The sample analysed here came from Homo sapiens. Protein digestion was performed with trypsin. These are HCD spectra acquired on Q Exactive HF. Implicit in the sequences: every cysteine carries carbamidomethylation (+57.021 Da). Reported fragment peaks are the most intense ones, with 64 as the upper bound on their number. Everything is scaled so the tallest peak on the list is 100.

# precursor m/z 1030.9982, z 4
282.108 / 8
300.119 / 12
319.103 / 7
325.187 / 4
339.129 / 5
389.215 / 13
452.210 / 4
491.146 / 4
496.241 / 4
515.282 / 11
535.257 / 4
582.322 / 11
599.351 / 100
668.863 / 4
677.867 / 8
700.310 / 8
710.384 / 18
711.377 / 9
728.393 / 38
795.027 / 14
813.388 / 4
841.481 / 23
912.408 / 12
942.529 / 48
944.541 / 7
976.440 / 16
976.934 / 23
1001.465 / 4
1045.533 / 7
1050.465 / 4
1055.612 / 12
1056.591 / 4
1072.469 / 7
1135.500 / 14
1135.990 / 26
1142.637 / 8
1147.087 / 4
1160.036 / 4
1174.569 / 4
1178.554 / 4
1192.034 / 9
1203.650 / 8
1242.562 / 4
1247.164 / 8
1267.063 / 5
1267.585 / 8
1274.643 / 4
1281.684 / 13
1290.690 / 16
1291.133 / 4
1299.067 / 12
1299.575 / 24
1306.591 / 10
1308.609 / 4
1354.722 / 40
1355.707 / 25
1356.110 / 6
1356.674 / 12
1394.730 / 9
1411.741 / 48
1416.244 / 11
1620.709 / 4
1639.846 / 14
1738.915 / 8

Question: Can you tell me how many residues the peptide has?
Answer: Number of residues: 37.

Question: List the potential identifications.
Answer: [Acetyl]-M[Oxidation]EDGKPVWAPHPTDGFQM[Oxidation]GNIVDIGPDSLTIEPLNQK
Estimated confidence: 0.99

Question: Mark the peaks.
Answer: [(389.22, "y3 +NQK"), (599.35, "y5 +PL"), (728.39, "y6 +E"), (841.48, "y7 +I"), (942.53, "y8 +T"), (1055.61, "y9 +L"), (1142.64, "y10 +S"), (1354.72, "y12 +PD"), (677.87, "y12++"), (1411.74, "y13 +G"), (1639.85, "y15 +DI"), (1738.92, "y16 +V"), (491.15, "b4"), (1072.47, "b9"), (1306.59, "b11 +PH"), (912.41, "b16++"), (976.44, "b17++ +Q"), (700.31, "b18+++ +M[Oxidation]"), (1135.50, "b20++ +GN"), (1192.03, "b21++ +I"), (795.03, "b21+++"), (1299.07, "b23++ +VD"), (582.32, "y5-NH3"), (710.38, "y6-H2O"), (711.38, "y6-NH3"), (668.86, "y12-H2O++"), (1394.73, "y13-NH3"), (282.11, "internal-PDS-H2O"), (300.12, "internal-PDS"), (325.19, "internal-PLN"), (976.93, "b17++ iso1"), (1299.58, "b23++ iso1")]